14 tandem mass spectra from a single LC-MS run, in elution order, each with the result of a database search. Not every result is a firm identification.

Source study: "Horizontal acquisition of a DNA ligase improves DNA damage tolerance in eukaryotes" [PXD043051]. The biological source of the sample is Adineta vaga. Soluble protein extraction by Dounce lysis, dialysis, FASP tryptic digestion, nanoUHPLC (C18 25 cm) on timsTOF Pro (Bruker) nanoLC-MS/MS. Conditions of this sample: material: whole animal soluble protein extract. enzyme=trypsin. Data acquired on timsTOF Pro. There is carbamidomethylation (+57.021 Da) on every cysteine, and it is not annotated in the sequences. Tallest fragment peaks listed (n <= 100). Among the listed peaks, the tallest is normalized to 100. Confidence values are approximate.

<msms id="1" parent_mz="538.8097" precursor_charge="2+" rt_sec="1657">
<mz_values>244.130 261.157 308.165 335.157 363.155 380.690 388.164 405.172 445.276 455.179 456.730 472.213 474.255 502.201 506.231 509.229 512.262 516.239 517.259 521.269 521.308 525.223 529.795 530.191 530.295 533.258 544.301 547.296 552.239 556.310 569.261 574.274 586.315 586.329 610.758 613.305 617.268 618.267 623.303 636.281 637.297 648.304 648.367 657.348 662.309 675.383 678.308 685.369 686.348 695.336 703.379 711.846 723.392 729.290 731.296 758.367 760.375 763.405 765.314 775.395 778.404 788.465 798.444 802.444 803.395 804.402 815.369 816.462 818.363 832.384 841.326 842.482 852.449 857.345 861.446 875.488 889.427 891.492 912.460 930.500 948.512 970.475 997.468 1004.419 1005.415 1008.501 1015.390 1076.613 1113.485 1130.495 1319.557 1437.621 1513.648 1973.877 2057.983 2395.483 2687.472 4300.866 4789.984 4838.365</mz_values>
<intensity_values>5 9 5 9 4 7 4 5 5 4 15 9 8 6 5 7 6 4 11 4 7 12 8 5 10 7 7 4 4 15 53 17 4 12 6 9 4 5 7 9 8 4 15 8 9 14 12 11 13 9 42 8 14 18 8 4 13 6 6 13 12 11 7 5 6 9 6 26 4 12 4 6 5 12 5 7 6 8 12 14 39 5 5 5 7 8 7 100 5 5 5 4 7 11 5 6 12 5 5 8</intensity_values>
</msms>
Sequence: KGLEQFINK 0.98
PTMs: none | Theoretical neutral mass: 1075.6026 Da | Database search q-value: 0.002 | Order not shown by the fragments: E4-Q5
Fragment annotation: 244.130 y2-NH3, 261.157 y2, 521.308 y4, 529.795 parent-H2O(2+), 530.295 parent-NH3(2+), 556.310 b5, 675.383 a6, 685.369 b6-H2O, 686.348 b6-NH3, 703.379 b6, 778.404 y6, 788.465 a7, 798.444 b7-H2O, 816.462 b7, 891.492 y7, 930.500 b8, 948.512 y8, 1076.613 parent

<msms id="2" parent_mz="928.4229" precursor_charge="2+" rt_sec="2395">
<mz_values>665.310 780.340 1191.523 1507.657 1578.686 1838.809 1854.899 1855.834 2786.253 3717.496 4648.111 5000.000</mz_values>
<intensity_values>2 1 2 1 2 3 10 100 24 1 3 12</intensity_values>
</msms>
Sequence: LAEQAERYDDMANAMK 0.90
PTMs: none | Theoretical neutral mass: 1854.8240 Da | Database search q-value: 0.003 | Order not shown by the fragments: L1-D9, M11-N13, M15-K16
Fragment annotation: 665.310 y6, 780.340 y7, 1191.523 b10, 1507.657 b13, 1578.686 b14, 1855.834 parent

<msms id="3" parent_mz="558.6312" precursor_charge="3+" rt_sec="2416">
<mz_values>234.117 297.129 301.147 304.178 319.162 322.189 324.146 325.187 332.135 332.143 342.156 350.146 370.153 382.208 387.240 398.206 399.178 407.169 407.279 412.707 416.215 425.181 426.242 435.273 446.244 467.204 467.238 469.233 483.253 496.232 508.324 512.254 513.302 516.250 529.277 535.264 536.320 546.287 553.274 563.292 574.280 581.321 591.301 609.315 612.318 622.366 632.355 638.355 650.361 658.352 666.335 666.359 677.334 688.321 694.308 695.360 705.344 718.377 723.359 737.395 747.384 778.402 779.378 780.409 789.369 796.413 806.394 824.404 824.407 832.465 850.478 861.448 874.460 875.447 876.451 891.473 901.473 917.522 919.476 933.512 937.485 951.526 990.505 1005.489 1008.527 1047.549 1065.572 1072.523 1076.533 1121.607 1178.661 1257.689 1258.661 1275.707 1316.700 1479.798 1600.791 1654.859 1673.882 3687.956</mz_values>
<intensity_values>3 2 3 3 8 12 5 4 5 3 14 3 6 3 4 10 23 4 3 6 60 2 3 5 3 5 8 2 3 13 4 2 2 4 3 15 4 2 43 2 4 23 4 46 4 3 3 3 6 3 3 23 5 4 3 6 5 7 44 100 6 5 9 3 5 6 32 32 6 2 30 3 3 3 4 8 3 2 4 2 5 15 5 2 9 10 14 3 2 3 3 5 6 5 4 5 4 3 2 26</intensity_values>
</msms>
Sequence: GHFGPINTIAIHPDGK 0.98
PTMs: none | Theoretical neutral mass: 1672.8685 Da | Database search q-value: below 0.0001 | Order not shown by the fragments: G1-H2, D14-K16
Fragment annotation: 319.162 y3, 322.189 int. AIH, 324.146 b3-H2O, 325.187 int. PIN, 342.156 b3, 350.146 int. HPD, 382.208 int. GPIN, 398.206 y4-H2O, 399.178 b4, 407.169 int. HPDG, 412.707 b8(2+), 416.215 y4, 435.273 int. IAIH, 496.232 b5, 535.264 y5-H2O, 553.274 y5, 581.321 y11-NH3(2+), 591.301 b6-H2O, 609.315 b6, 638.355 y12(2+), 658.352 y13-NH3(2+), 666.359 y6, 695.360 a7, 705.344 b7-H2O, 723.359 b7, 737.395 y7, 796.413 a8, 806.394 b8-H2O, 824.404 b8, 832.465 y8-H2O, 850.478 y8, 919.476 b9-H2O, 933.512 y9-H2O, 937.485 b9, 951.526 y9, 1008.527 b10, 1065.572 y10, 1121.607 b11, 1178.661 y11, 1257.689 y12-H2O, 1258.661 b12, 1275.707 y12, 1479.798 y14, 1673.882 parent

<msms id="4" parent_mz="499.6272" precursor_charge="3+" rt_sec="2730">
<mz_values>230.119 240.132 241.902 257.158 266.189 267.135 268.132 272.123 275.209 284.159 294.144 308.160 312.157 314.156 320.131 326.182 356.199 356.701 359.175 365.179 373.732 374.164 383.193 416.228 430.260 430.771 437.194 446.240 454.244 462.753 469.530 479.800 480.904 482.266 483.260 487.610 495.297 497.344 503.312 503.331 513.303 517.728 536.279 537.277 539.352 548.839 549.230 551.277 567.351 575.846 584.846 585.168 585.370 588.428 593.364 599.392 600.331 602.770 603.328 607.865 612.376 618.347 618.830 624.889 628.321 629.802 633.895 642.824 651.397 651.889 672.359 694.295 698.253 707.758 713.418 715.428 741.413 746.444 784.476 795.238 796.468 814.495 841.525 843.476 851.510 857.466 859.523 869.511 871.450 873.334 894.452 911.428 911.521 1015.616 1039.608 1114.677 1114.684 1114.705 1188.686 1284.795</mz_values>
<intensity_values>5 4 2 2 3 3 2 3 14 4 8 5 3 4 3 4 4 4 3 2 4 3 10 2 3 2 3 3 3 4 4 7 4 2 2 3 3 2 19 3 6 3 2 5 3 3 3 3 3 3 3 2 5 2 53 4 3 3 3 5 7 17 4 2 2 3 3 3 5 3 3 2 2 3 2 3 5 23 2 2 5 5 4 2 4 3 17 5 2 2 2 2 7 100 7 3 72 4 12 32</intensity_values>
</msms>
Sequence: (pyro)-QTVAVGVIKDVEKK 0.99
PTMs: cyclisation to pyroglutamate on the N-terminus | Theoretical neutral mass: 1495.8610 Da | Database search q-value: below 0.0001 | Order not shown by the fragments: Q1-T2, V11-E12
Fragment annotation: 275.209 y2, 284.159 a3, 294.144 b3-H2O, 312.157 b3, 365.179 b4-H2O, 383.193 b4, 430.260 y7(2+), 479.800 y8(2+), 482.266 b5, 503.312 y4, 548.839 y10-H2O(2+), 584.846 y11-NH3(2+), 593.364 y11(2+), 600.331 y5-H2O, 603.328 b12-NH3(2+), 618.347 y5, 633.895 y12-H2O(2+), 746.444 y6, 841.525 y7-H2O, 859.523 y7, 1015.616 y9, 1114.684 y10, 1284.795 y12

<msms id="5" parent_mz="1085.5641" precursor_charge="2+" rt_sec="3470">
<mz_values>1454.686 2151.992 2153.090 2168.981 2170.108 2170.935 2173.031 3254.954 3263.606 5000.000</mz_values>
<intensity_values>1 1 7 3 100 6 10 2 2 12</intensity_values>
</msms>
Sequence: QAQVERDELQQELAAIGSGK 0.60
Fragment annotation: 1454.686 b12, 2170.108 parent

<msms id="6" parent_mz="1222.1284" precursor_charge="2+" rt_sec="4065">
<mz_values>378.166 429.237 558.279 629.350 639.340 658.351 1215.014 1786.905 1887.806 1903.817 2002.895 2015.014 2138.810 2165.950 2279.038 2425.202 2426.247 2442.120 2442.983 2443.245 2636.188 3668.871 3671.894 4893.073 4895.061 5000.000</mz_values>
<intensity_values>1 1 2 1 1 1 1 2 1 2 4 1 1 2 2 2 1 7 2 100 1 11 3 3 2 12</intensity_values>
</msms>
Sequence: ETVVEVPTTTWNDVGGLENVKR 0.60
Fragment annotation: 429.237 b4, 558.279 b5, 639.340 b6-H2O, 1786.905 y16, 2015.014 y18, 2443.245 parent

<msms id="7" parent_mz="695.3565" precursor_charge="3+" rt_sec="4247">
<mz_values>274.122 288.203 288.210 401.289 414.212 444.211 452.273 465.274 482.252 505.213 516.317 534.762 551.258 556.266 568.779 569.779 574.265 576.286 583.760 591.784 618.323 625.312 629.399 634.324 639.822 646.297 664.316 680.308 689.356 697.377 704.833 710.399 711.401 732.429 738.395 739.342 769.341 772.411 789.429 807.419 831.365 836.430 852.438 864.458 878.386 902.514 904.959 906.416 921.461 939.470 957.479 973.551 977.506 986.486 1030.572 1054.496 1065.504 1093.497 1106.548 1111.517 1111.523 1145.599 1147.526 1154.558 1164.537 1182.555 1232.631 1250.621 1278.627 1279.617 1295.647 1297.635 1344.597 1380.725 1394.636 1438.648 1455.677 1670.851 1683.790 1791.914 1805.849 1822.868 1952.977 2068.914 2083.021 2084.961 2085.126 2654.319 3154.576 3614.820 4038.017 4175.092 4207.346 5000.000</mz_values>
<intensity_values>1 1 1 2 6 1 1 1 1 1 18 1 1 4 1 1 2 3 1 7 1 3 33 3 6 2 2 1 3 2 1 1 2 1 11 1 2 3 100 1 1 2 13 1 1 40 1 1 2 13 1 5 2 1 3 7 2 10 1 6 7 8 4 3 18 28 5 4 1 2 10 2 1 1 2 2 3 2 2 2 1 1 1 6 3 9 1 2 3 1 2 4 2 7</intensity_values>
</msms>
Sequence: VFHPNISSNGEICLDILR 0.70 / VFHPNISSGNEICLDILR 0.20
Fragment annotation, assuming the first: 274.122 int. IC, 288.203 y2, 401.289 y3, 516.317 y4, 591.784 b11(2+), 629.399 y5, 639.822 b12-NH3(2+), 689.356 parent-H2O(3+), 772.411 y6-NH3, 789.429 y6, 902.514 y7, 1154.558 a11, 1164.537 b11-H2O, 1182.555 b11, 1278.627 b12-NH3, 1295.647 b12, 1438.648 b13-NH3, 1455.677 b13, 1683.790 b15

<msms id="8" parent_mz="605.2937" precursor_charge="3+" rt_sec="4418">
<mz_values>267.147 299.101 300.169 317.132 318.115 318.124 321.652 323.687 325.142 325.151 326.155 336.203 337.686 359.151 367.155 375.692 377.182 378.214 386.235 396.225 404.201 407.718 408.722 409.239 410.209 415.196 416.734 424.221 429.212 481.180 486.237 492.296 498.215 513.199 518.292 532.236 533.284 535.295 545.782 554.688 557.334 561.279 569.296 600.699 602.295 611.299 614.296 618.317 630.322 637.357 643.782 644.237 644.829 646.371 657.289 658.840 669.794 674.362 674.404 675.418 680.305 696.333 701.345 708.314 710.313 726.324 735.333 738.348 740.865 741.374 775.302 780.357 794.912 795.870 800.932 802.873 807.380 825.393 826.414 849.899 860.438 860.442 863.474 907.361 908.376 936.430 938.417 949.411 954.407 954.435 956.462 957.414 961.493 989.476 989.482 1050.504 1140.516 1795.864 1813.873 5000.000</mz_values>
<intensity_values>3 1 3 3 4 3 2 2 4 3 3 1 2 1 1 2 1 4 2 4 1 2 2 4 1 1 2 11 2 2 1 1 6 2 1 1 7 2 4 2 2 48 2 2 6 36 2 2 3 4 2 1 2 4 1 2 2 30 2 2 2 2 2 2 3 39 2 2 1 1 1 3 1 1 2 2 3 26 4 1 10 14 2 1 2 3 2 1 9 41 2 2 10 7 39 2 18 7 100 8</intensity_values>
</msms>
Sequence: unassigned

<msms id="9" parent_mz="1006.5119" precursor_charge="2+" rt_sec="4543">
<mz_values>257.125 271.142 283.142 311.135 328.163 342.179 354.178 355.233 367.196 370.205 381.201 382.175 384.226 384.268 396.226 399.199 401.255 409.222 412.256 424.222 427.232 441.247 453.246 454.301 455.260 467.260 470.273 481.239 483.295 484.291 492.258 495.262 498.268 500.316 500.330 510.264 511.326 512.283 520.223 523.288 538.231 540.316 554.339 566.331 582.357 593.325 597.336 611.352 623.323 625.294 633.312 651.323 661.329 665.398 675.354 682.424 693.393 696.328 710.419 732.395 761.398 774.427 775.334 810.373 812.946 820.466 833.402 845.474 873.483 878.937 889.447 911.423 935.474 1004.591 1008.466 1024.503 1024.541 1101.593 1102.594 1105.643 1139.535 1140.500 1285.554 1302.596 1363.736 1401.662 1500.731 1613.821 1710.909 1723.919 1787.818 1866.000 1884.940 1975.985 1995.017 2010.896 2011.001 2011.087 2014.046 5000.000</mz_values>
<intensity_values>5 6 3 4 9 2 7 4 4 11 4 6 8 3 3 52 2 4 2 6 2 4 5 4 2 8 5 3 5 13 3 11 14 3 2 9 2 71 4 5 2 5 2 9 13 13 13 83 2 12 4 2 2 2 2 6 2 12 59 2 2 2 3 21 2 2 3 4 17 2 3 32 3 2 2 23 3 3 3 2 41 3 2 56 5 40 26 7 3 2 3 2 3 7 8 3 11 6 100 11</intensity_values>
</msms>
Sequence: GAQAAIVVYDITNADTFSR 0.99
PTMs: none | Theoretical neutral mass: 2011.0011 Da | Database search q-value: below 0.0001 | Order not shown by the fragments: G1-Q3, F17-R19
Fragment annotation: 257.125 b3, 271.142 int. AQA, 311.135 b4-NH3, 328.163 b4, 342.179 int. AQAA, 355.233 int. AAIV, 382.175 b5-NH3, 384.226 int. QAAI, 399.199 b5, 409.222 y3, 484.291 a6, 492.258 y4-H2O, 510.264 y4, 512.283 b6, 611.352 b7, 625.294 y5, 682.424 a8, 693.393 b8-NH3, 696.328 y6, 710.419 b8, 810.373 y7, 873.483 b9, 911.423 y8, 1024.503 y9, 1101.593 b11, 1102.594 b11 13C, 1139.535 y10, 1302.596 y11, 1401.662 y12, 1500.731 y13, 1613.821 y14

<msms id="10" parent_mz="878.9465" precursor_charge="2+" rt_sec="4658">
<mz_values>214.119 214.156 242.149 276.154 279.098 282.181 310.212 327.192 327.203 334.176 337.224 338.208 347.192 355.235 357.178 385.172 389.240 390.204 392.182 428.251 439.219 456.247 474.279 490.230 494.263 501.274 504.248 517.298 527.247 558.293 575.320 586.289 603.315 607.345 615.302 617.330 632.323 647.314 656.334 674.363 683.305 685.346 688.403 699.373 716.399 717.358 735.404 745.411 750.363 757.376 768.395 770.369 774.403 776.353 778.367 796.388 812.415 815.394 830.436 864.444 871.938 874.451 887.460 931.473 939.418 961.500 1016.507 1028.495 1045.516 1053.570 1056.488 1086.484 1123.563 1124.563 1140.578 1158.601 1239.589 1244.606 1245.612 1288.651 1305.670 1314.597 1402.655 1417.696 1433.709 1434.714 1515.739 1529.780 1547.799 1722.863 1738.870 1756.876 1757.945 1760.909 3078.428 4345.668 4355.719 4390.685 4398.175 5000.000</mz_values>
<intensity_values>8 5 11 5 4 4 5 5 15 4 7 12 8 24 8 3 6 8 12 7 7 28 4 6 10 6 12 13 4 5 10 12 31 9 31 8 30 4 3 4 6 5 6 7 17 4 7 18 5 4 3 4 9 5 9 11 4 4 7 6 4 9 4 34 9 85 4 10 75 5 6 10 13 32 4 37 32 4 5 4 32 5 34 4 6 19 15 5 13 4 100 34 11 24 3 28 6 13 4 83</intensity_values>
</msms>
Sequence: QLIYDYPEQLFAEK 0.99
PTMs: none | Theoretical neutral mass: 1755.8720 Da | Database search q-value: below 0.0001 | Order not shown by the fragments: Q1-L2, E13-K14
Fragment annotation: 214.156 a2, 242.149 b2, 276.154 y2, 337.224 b3-H2O, 338.208 b3-NH3, 347.192 y3, 355.235 b3, 392.182 int. IYD, 494.263 y4, 501.274 b4-NH3, 607.345 y5, 735.404 y6, 768.395 a6, 796.388 b6, 864.444 y7, 961.500 y8, 1124.563 y9, 1239.589 y10, 1245.612 b10-H2O, 1402.655 y11, 1515.739 y12, 1756.876 parent

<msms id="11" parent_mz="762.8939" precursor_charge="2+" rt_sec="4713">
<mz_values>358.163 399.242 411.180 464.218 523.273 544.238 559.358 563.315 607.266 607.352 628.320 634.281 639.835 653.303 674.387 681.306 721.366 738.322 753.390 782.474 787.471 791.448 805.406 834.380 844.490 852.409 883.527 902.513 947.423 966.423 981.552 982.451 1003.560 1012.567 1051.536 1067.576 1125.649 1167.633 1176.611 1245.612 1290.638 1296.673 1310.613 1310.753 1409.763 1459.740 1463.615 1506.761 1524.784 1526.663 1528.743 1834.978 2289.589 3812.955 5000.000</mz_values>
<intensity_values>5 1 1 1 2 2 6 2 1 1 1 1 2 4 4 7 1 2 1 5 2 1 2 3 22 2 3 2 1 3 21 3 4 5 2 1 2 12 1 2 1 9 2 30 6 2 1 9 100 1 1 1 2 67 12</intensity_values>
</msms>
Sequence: DIEWHGLDSLLAR 0.99
PTMs: none | Theoretical neutral mass: 1523.7732 Da | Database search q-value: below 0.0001 | Order not shown by the fragments: S9-R13
Fragment annotation: 358.163 b3, 544.238 b4, 559.358 y5, 639.835 y11-H2O(2+), 653.303 a5, 674.387 y6, 681.306 b5, 738.322 b6, 787.471 y7, 844.490 y8, 981.552 y9, 1167.633 y10, 1296.673 y11, 1409.763 y12, 1524.784 parent
Apparently also in the isolation window: LVWIETPTNPLLK (2+, m/z 762.45): 399.242 b3, 883.527 y8, 1012.567 y9, 1125.649 y10

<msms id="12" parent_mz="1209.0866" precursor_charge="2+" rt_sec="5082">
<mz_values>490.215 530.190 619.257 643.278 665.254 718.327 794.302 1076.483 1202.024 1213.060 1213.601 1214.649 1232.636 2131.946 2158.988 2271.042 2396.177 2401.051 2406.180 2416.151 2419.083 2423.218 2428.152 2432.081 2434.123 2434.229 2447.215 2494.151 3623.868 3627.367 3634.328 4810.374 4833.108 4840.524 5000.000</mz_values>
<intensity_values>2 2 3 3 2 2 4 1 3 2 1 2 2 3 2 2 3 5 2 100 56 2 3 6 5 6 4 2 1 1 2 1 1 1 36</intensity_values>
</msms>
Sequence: LPNGM(ox)DPFTSAPLYCAGVTVYK 0.35 / EATADMADVWLNIAHIYVEQK 0.05
Fragment annotation, assuming the first: 1076.483 b10, 2271.042 b21

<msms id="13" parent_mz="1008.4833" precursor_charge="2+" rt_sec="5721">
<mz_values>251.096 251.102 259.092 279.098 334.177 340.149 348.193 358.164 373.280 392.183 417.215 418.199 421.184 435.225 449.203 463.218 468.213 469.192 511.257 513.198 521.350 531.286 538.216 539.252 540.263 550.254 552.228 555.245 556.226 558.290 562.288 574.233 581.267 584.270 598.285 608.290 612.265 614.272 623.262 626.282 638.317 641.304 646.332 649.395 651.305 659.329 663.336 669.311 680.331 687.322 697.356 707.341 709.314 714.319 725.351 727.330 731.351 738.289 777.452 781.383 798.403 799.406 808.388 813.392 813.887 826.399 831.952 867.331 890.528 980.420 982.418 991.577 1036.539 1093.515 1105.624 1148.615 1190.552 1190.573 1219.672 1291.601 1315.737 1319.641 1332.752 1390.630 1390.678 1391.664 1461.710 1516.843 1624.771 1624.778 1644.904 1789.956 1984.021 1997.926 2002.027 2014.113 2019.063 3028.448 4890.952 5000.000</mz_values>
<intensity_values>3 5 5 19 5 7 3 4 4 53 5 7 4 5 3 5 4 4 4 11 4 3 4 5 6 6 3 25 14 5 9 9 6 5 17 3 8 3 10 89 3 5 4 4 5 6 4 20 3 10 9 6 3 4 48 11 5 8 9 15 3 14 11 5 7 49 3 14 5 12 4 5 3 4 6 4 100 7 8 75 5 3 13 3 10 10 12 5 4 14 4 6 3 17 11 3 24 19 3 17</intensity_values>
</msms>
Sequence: DYIYAVTPLLEDAMMDR 0.99
PTMs: none | Theoretical neutral mass: 2014.9380 Da | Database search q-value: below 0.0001 | Order not shown by the fragments: D1-Y2, M15-R17
Fragment annotation: 251.102 a2, 279.098 b2, 334.177 int. YAV, 340.149 int. LED-H2O, 348.193 int. IYA, 358.164 int. LED, 392.183 b3, 421.184 y3, 435.225 int. YAVT, 511.257 int. YIYA, 552.228 y4, 555.245 b4, 598.285 a5, 623.262 y5, 626.282 b5, 687.322 y12-NH3(2+), 697.356 a6, 707.341 b6-H2O, 725.351 b6, 731.351 y13(2+), 738.289 y6, 798.403 a7, 808.388 b7-H2O, 826.399 b7, 867.331 y7, 980.420 y8, 1036.539 b9, 1093.515 y9, 1190.552 y10, 1291.601 y11, 1390.678 y12, 1461.710 y13, 1624.771 y14

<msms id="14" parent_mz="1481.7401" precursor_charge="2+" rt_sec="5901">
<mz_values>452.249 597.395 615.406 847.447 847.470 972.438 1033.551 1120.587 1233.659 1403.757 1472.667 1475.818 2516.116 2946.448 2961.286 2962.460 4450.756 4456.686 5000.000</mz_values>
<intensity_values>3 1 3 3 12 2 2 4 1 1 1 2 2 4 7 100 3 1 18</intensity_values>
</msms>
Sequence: LAIDDDSNQTGQMVAGLLSWPQAVFASK 0.90
PTMs: none | Theoretical neutral mass: 2961.4542 Da | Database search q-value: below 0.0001 | Order not shown by the fragments: L1-Q9, T10-A15, G16-L17, P21-V24, F25-K28
Fragment annotation: 452.249 y4, 847.470 y8, 972.438 b9, 1033.551 y9, 1120.587 y10, 1233.659 y11, 1403.757 y13, 2962.460 parent